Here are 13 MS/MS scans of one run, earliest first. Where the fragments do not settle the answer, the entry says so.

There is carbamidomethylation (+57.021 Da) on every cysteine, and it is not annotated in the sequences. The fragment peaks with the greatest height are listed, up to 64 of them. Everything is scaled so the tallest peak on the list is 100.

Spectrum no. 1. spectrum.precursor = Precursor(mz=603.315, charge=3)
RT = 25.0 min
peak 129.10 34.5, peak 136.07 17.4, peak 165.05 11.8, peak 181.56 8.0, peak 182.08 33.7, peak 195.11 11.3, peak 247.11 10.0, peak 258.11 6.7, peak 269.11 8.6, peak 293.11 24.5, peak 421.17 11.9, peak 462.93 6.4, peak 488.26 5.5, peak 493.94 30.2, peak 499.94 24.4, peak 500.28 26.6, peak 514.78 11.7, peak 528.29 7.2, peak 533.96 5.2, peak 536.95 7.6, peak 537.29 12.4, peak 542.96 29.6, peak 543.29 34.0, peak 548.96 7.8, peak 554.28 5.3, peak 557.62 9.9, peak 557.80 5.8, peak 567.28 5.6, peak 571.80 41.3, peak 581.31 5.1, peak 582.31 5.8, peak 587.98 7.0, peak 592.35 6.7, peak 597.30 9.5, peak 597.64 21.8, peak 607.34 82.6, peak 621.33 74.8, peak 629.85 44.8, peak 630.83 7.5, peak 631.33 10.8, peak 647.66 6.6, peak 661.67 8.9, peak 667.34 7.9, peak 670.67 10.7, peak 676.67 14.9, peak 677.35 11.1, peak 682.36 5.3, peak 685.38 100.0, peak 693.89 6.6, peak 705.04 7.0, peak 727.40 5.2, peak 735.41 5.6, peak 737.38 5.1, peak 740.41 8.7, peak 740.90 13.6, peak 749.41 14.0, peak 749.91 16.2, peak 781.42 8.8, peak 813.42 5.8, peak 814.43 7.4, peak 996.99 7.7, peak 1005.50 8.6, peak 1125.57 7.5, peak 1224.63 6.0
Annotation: {"imm. Y": 136.07, "y1": 182.08, "int(QE)": 258.11, "y2-H2O": 293.11, "y3-H2O": 421.17, "b9++": 514.78, "b10++": 543.29, "y4": 567.28, "b11++": 571.80, "b5-NH3": 581.31, "precursor-NH3+++": 597.64, "b12++": 621.33, "b6-NH3": 682.36, "b13++": 685.38, "b14-H2O++": 740.41, "b14-NH3++": 740.90, "b14++": 749.41, "b14++ iso1": 749.91, "b11-NH3": 1125.57, "b12-NH3": 1224.63}
Candidate: GERRVTVTEGGVKQEY (90%)
Species: Homo sapiens | Precursor neutral mass: 1806.923 Da

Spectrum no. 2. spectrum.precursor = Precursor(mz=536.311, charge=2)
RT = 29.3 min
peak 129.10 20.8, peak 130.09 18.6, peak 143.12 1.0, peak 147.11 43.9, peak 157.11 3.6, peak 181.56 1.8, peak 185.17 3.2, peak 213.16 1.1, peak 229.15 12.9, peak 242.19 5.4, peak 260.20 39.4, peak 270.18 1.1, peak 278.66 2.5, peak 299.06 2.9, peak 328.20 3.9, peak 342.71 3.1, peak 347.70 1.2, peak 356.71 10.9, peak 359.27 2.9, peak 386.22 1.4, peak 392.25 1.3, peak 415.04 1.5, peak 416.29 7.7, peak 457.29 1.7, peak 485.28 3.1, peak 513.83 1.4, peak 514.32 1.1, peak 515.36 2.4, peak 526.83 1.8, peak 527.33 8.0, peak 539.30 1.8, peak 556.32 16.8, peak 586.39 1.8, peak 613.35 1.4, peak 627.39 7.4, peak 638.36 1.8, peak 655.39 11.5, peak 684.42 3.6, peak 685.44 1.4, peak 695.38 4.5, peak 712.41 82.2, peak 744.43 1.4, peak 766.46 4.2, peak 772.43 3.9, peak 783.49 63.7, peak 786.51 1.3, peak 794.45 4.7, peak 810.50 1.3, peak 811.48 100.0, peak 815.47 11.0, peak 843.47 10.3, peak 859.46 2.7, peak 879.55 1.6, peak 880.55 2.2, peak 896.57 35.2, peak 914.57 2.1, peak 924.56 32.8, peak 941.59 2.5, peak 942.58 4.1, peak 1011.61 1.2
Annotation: {"a2": 185.17, "b2": 213.16, "y2": 229.15, "a7": 744.43, "b7": 772.43, "a8": 815.47, "b8": 843.47, "y8": 859.46}
Candidate: IVSRSTQAPL (85%)
Species: Homo sapiens | Precursor neutral mass: 1070.607 Da

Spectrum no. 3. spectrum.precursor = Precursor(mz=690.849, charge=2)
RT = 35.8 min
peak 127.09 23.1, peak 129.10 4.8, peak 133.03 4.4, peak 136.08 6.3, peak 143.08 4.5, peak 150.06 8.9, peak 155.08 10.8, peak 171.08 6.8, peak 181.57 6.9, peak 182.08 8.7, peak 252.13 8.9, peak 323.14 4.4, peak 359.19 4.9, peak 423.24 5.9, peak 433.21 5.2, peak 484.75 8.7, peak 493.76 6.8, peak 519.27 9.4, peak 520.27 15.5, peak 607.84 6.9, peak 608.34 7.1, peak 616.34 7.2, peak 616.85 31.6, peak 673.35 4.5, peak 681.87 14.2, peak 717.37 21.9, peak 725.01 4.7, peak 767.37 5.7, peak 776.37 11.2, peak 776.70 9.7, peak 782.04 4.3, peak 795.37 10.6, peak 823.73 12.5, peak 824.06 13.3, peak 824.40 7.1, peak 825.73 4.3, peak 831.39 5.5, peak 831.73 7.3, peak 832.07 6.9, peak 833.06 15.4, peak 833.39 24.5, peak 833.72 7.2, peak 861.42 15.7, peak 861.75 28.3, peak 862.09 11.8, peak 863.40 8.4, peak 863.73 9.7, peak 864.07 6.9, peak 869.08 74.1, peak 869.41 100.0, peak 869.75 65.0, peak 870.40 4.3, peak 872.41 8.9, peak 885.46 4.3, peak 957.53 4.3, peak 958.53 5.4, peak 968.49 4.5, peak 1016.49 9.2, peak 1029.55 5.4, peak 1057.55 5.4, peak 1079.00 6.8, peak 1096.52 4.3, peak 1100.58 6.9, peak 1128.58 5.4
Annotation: {"imm. Y": 136.08, "y1": 182.08, "b6++": 359.19, "b9-H2O++": 484.75, "b9++": 493.76, "b4": 519.27, "b10-H2O++": 520.27, "b6": 717.37, "b8": 885.46, "b9-H2O": 968.49, "a10": 1029.55, "b10": 1057.55, "b11": 1128.58}
Candidate: RYAQPTPATAAAY (90%)
Species: Homo sapiens | Precursor neutral mass: 1379.683 Da

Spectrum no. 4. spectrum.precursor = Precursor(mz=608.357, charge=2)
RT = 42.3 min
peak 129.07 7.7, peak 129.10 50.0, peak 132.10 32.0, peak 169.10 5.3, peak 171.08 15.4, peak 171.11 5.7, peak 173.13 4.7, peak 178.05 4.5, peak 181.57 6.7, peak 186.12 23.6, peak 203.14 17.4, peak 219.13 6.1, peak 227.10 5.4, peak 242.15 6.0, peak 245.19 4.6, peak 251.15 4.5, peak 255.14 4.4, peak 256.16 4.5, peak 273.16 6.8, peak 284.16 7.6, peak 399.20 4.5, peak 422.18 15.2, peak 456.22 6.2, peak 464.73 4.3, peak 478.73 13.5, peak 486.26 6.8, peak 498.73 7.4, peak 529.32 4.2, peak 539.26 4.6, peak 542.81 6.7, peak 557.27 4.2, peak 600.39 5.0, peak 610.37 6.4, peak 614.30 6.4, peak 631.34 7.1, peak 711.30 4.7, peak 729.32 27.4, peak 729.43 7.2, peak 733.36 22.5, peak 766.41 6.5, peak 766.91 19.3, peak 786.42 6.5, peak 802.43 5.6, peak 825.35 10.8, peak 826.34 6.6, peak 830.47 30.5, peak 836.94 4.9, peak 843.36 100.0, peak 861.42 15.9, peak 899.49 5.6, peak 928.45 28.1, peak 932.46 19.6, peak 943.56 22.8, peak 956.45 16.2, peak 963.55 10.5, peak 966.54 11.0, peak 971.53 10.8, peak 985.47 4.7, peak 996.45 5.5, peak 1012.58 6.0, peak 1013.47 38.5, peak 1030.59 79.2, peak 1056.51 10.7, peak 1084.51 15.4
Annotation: {"y1": 132.10, "b2-NH3": 169.10, "b2": 186.12, "y2": 245.19, "b3-H2O": 255.14, "b3": 273.16, "b9++": 486.26, "b10++": 542.81, "y5": 600.39, "y6": 729.43, "y7": 830.47, "y8": 943.56, "b9": 971.53, "y9-H2O": 1012.58, "y9": 1030.59}
Candidate: GKSLTERAQLL (99%)
Species: Homo sapiens | Precursor neutral mass: 1214.699 Da
Probable co-eluting peptide: ERAEAGDNLGAL [z=2] - y2 203.14, b5 557.27, b7 729.32, b8 843.36, b9 956.45, b10 1013.47, b11 1084.51

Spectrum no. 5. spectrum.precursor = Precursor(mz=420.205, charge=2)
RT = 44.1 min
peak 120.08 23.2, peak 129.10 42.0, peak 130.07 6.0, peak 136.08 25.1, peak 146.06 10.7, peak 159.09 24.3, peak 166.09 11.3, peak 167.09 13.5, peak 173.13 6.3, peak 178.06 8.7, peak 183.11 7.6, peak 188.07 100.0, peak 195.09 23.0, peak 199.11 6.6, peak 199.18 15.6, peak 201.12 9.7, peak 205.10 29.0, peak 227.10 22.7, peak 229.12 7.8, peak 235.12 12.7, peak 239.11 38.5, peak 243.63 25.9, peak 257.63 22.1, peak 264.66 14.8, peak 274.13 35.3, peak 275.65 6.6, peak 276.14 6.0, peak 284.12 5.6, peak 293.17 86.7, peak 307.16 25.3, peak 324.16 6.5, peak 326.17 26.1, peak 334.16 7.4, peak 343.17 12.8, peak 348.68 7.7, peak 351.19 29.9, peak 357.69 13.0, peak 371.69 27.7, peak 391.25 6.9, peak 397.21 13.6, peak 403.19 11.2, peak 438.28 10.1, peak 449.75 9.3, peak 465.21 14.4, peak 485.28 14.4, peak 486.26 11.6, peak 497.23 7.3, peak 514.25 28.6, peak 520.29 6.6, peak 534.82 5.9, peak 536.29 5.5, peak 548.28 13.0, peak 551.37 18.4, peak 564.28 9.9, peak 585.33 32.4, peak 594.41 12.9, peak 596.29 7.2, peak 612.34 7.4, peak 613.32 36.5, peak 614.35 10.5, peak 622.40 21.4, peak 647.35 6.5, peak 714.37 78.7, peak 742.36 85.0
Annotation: {"imm. W": 159.09, "y1": 205.10, "b2": 239.11, "y2": 276.14, "b4": 465.21, "a5": 536.29, "b5": 564.28}
Candidate: THPEVAW (90%)
Species: Homo sapiens | Precursor neutral mass: 838.395 Da

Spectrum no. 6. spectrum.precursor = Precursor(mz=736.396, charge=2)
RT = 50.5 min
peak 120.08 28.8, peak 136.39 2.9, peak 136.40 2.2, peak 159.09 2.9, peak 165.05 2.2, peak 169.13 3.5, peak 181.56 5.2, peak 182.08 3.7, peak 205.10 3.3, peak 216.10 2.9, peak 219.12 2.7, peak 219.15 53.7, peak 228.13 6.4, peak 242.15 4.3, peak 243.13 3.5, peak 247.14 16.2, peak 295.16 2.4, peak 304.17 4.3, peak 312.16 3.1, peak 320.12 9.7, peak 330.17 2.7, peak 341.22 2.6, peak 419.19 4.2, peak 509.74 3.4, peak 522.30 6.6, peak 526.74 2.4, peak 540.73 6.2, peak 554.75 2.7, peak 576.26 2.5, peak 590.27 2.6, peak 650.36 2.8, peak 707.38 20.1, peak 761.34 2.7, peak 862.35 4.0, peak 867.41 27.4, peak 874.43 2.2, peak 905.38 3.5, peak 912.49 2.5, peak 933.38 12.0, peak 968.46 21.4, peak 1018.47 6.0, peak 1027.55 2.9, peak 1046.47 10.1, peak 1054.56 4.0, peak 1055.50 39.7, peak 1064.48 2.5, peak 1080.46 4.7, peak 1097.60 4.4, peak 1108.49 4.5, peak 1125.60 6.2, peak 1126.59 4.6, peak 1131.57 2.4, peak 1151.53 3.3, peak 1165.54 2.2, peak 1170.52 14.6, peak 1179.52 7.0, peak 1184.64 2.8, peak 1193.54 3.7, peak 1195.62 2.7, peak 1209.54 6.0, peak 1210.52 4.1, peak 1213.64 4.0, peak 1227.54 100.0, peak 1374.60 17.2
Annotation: {"b2": 228.13, "y2-H2O": 242.15, "y2-NH3": 243.13, "y3-NH3": 330.17, "b3": 341.22, "b8": 912.49, "b10": 1054.56, "a11": 1097.60, "b11": 1125.60, "y11": 1131.57}
Candidate: INIQTRGEAAASQL (90%)
Species: Homo sapiens | Precursor neutral mass: 1470.777 Da
Probable co-eluting peptide: VFGDSTCGQRAIY [z=2] - y1 182.08, b2 247.14, y2 295.16, b3 304.17, b4 419.19, y4 522.30, y5 650.36, y6 707.38, y7 867.41, y8 968.46, y9 1055.50, b10 1108.49, y10 1170.52, b11 1179.52, y11 1227.54, y12 1374.60

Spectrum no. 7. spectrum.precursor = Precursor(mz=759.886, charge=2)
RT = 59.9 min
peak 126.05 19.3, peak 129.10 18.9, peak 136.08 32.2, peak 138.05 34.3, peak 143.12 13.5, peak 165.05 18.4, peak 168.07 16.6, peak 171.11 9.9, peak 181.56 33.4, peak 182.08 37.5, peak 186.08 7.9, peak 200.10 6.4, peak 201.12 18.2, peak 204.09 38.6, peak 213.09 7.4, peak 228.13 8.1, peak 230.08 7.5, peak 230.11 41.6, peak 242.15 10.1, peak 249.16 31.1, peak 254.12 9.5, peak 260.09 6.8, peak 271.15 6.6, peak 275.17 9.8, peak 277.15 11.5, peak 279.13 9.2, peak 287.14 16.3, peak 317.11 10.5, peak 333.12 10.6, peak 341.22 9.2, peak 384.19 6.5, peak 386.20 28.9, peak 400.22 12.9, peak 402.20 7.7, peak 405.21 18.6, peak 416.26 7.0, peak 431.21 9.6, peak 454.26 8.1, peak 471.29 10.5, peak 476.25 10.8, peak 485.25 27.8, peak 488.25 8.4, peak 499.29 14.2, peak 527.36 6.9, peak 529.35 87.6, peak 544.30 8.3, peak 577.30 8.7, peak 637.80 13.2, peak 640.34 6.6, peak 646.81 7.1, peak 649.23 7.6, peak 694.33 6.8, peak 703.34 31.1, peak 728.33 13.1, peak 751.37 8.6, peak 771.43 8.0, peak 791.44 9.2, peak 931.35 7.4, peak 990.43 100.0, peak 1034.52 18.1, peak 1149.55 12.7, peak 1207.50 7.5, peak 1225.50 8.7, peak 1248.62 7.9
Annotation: {"b3-NH3": 254.12, "b3": 271.15, "b5": 485.25, "y4": 529.35, "b11++": 637.80, "b12++": 694.33, "b7": 728.33, "precursor-NH3++": 751.37, "y6": 791.44, "b9": 990.43, "y8": 1034.52, "y9": 1149.55, "y10": 1248.62}
Candidate: GGRVDNEFDQRLL (99%)
Species: Homo sapiens | Precursor neutral mass: 1517.757 Da

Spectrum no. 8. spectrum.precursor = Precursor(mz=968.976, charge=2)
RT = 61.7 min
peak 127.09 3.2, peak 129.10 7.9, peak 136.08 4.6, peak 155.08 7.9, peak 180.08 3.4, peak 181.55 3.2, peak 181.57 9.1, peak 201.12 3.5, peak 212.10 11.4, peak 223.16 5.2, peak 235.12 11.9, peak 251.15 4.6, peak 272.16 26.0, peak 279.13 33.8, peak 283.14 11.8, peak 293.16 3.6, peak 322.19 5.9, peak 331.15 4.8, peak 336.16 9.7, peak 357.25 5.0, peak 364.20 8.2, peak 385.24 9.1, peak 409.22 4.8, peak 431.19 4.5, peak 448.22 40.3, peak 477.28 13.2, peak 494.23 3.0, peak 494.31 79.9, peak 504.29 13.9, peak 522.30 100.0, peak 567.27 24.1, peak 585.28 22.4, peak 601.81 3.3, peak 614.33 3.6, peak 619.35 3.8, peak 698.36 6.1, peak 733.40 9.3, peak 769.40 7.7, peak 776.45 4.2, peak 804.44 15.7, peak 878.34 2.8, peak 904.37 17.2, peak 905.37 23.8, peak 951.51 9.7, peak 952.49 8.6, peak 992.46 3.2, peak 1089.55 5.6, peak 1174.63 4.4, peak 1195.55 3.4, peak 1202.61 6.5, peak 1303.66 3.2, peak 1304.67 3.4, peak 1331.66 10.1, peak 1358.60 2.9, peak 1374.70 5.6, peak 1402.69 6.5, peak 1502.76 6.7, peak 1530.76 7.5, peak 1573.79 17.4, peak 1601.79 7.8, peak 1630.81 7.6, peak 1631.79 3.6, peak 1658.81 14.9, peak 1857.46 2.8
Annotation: {"imm. Y": 136.08, "b2": 201.12, "y2": 279.13, "y3": 336.16, "b11++": 601.81, "b5": 614.33, "b10": 1089.55, "a11": 1174.63, "b11": 1202.61, "a12": 1303.66, "a12 iso1": 1304.67, "b12": 1331.66, "a13": 1374.70, "b13": 1402.69, "a14": 1502.76, "b14": 1530.76, "a15": 1573.79, "b15": 1601.79, "b16": 1658.81}
Candidate: SLQERPAGSYLEAQAGPY (99%)
Species: Homo sapiens | Precursor neutral mass: 1935.937 Da

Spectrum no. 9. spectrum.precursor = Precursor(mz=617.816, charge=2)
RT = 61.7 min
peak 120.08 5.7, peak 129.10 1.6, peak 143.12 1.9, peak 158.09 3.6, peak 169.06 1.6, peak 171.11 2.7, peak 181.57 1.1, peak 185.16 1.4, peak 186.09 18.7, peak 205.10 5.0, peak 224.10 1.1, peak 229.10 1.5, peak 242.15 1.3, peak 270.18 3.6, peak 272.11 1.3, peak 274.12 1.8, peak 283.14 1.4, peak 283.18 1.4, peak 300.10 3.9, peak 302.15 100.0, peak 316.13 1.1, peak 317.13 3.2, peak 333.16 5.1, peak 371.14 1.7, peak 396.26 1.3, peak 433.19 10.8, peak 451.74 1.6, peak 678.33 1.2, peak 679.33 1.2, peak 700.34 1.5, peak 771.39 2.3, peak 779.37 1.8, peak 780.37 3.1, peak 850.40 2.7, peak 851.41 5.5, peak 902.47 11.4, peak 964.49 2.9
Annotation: {"imm. F": 120.08, "a2": 158.09, "b2-NH3": 169.06, "b2": 186.09, "int(PGK)": 283.18, "int(FPG)": 302.15, "b3-NH3": 316.13, "b3": 333.16, "int(PGKI)": 396.26, "y9++": 451.74, "y9": 902.47}
Candidate: NAFPGKICGSAL (60%)
Precursor neutral mass: 1233.617 Da

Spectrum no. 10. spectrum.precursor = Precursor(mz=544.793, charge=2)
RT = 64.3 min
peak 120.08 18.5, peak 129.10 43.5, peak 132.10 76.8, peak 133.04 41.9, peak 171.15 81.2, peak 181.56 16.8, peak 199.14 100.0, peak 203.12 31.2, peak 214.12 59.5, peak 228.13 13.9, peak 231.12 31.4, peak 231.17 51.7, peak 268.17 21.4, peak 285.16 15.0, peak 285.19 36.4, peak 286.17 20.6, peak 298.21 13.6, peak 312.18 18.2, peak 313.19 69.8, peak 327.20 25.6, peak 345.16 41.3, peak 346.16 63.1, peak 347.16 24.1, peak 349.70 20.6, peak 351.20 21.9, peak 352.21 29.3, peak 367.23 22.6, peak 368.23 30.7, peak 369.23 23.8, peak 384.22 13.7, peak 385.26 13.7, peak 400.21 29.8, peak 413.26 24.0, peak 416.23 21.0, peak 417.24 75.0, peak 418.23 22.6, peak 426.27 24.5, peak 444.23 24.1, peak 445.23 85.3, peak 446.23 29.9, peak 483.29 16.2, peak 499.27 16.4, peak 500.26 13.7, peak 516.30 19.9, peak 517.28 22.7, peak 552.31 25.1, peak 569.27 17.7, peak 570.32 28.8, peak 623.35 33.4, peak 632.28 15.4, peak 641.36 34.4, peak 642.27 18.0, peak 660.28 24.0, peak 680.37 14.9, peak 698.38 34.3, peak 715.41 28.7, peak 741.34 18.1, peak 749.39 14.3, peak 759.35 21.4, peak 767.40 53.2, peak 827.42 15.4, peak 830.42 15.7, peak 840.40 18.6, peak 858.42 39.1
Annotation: {"y1": 132.10, "imm. C(cam)": 133.04, "a2": 171.15, "b2": 199.14, "int(VGA)": 228.13, "y2": 231.17, "b3": 298.21, "int(VVGA)": 327.20, "b5": 426.27, "b6": 483.29, "b7-H2O": 552.31, "b7": 570.32, "b8-H2O": 623.35, "b8": 641.36, "b9-H2O": 680.37, "b9": 698.38, "a10": 830.42, "b10-H2O": 840.40, "b10": 858.42}
Candidate: VVVGAGSAGCVL (99%)
Species: Homo sapiens | Precursor neutral mass: 1087.571 Da

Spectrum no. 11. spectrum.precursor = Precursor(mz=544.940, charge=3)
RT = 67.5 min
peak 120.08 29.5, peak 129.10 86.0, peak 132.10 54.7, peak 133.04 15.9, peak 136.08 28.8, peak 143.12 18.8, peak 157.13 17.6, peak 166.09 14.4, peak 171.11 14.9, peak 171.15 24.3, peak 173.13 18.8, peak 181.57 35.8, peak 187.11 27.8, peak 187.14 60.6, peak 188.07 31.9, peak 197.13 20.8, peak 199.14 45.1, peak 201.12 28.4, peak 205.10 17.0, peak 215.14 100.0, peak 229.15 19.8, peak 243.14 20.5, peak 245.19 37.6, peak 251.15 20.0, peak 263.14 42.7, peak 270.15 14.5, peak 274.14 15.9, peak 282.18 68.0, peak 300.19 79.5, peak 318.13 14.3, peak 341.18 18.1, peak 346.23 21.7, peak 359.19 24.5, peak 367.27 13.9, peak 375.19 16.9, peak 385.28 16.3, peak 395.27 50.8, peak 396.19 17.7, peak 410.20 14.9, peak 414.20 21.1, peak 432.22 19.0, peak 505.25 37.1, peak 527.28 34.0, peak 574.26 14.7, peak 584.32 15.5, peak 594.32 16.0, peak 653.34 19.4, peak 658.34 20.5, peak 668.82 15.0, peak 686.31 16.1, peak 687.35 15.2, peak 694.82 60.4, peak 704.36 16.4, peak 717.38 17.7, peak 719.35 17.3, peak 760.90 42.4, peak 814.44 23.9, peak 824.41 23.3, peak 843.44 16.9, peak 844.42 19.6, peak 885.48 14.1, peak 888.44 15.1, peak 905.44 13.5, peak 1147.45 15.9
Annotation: {"y1": 132.10, "imm. C(cam)": 133.04, "imm. Y": 136.08, "y2": 245.19, "b8-H2O++": 432.22, "b9++": 505.25, "b5": 574.26, "b12-NH3++": 686.31, "b6": 687.35, "b12++": 694.82, "b7": 824.41}
Candidate: KICGDIHGQYTDLL (90%)
Species: Homo sapiens | Precursor neutral mass: 1631.798 Da

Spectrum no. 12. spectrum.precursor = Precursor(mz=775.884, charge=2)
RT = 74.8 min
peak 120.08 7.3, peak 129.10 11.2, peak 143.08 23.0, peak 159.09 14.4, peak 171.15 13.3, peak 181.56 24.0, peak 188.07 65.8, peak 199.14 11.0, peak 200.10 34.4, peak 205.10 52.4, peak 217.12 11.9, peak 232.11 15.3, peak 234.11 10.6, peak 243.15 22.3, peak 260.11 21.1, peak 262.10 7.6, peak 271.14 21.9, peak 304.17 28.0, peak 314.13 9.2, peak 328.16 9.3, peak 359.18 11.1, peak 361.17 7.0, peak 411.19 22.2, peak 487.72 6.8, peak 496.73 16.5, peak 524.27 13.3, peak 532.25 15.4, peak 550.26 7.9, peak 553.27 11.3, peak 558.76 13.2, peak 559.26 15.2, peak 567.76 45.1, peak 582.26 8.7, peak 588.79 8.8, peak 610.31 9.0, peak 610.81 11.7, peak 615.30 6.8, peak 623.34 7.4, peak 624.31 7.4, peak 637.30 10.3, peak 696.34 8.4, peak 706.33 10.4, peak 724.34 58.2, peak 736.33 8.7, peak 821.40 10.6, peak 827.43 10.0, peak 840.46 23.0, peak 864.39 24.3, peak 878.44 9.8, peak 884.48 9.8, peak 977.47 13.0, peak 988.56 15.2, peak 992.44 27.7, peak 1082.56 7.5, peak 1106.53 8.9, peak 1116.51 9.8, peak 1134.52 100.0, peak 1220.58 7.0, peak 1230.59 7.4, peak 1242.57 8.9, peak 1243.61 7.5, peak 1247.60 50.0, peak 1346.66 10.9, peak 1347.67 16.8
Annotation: {"b2": 143.08, "imm. W": 159.09, "b3": 200.10, "y1": 205.10, "a4": 243.15, "b4": 271.14, "y2": 304.17, "int(PTD)": 314.13, "b5": 328.16, "int(PPTD)": 411.19, "int(PPTDL)": 524.27, "b13-H2O++": 558.76, "b13-H2O++ iso1": 559.26, "b13++": 567.76, "b14-H2O++": 615.30, "int(PPTDLV)": 623.34, "b14++": 624.31, "b8": 637.30, "a9": 696.34, "b9-H2O": 706.33, "b9": 724.34, "b10": 821.40, "y7": 827.43, "a13": 1106.53, "b13-H2O": 1116.51, "b13": 1134.52, "b14": 1247.60, "b15": 1346.66, "b15 iso1": 1347.67}
Candidate: AAGAGATHSPPTDLVW (99%)
Species: Homo sapiens | Precursor neutral mass: 1549.753 Da

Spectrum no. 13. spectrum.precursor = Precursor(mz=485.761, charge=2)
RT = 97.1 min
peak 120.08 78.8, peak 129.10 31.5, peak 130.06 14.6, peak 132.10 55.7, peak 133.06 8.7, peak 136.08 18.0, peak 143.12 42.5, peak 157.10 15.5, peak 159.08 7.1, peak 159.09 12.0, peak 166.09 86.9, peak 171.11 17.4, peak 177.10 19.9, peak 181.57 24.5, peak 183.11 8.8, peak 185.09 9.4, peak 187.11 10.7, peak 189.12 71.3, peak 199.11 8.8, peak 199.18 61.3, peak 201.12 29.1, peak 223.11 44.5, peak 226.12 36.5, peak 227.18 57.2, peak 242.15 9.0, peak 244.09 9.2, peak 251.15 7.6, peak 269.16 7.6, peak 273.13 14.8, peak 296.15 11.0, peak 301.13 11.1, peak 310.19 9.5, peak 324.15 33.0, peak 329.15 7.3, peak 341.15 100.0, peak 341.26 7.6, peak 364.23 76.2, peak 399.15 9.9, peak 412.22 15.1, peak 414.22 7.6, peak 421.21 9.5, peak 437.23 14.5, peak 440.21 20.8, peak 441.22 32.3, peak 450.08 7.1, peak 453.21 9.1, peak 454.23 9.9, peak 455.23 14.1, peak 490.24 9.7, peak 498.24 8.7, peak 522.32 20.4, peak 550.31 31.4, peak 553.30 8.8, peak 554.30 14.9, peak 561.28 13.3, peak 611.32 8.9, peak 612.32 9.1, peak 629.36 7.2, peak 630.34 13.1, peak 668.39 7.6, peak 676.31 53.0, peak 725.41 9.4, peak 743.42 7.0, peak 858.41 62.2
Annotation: {"imm. F": 120.08, "imm. W": 159.09, "y1": 166.09, "a2": 199.18, "y2": 223.11, "b2": 227.18, "b3": 364.23, "y4": 421.21, "int(IHW)": 437.23, "a4": 522.32, "b4": 550.31, "b5-H2O": 629.36}
Candidate: LIHWPTGF (99%)
Species: Homo sapiens | Precursor neutral mass: 969.507 Da

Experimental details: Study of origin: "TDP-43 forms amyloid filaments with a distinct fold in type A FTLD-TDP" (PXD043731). The sample is from Homo sapiens. Peptides were generated by digestion with chymotrypsin. Instrument: Orbitrap Eclipse (fragmentation by HCD).